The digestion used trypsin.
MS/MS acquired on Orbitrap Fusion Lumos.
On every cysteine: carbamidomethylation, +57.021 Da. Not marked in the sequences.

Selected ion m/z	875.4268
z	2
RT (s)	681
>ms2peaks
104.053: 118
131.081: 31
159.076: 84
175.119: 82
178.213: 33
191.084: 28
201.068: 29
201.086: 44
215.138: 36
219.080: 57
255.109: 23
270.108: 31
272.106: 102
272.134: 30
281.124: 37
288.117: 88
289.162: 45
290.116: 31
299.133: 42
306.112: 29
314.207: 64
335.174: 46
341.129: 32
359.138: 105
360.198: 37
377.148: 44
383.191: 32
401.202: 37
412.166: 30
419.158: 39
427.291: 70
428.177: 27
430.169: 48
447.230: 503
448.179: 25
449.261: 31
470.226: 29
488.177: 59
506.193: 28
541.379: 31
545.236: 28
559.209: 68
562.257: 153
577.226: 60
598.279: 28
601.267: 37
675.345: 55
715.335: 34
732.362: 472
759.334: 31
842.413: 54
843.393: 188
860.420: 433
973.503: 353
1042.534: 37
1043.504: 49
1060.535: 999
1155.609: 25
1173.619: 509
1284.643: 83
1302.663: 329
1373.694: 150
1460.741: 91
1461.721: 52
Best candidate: ASMSAELSIQGLDSANR (prob. 99%)
Explained intensity: 87%
Bond coverage: 15 of 16
Annotation:
immonium M	104.053
a2+	131.081
b2+	159.076
y1+	175.119
internal SM-CO	191.084
internal SM-H2O	201.068
internal AE	201.086
internal SM	219.080
internal SAE-H2O	270.108
b3-H2O+	272.106
y2-NH3+	272.134
internal SAE	288.117
y2+	289.162
b3+	290.116
internal SMS	306.112
internal LSI	314.207
b4-H2O+	359.138
y3+	360.198
b4+	377.148
internal SAEL	401.202
internal MSAE	419.158
y4+	447.230
y5+	562.257
b6+	577.226
y6+	675.345
y7-NH3+	715.335
y7+	732.362
b8-H2O+	759.334
y8-H2O+	842.413
y8-NH3+	843.393
y8+	860.420
y9+	973.503
y10-H2O+	1042.534
y10-NH3+	1043.504
y10+	1060.535
y11-H2O+	1155.609
y11+	1173.619
y12-H2O+	1284.643
y12+	1302.663
y13+	1373.694
y14+	1460.741